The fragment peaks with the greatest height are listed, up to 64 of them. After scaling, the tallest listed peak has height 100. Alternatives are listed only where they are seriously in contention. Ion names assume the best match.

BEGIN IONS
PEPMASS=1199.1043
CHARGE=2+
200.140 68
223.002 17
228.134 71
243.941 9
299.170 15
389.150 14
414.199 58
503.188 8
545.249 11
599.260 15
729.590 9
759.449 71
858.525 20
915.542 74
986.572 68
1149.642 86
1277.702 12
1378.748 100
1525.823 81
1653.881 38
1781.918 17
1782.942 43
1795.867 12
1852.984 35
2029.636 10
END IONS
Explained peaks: 200.140 a2 | 228.134 b2 | 299.170 b3 | 389.150 int. ADMA | 414.199 b4 | 545.249 b5 | 599.260 b6-NH3 | 759.449 y7 | 858.525 y8 | 915.542 y9 | 986.572 y10 | 1149.642 y11 | 1277.702 y12 | 1378.748 y13 | 1525.823 y14 | 1653.881 y15 | 1781.918 y16 | 1852.984 y17
Proposed sequence: NIADMAQQFTQYAGVRPFGVAL
Est. probability: 0.99
Calculated monoisotopic mass: 2396.1947 Da | Precursor error: -0.3 ppm | Matched intensity: 89% | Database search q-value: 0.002 | Source protein: Proteasome subunit alpha (psmA1, A0A060HMB0) | Position in protein: 114-135 | Precursor neutral mass: 2396.194 Da | Specificity: one end was not made by the enzyme | Order taken from the database: N1-I2, R16-L22

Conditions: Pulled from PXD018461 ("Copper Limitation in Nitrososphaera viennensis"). Sample origin: Nitrososphaera viennensis EN76. The sample: strain: EN76; material: cells; treatment: copper limitation (TETA chelator); time: 13 days; extract: TRIzol protein extract. enzyme=trypsin. Which instrument? Q Exactive Plus. Fragment peaks have been charge-reduced to 1+ wherever their charge could be determined.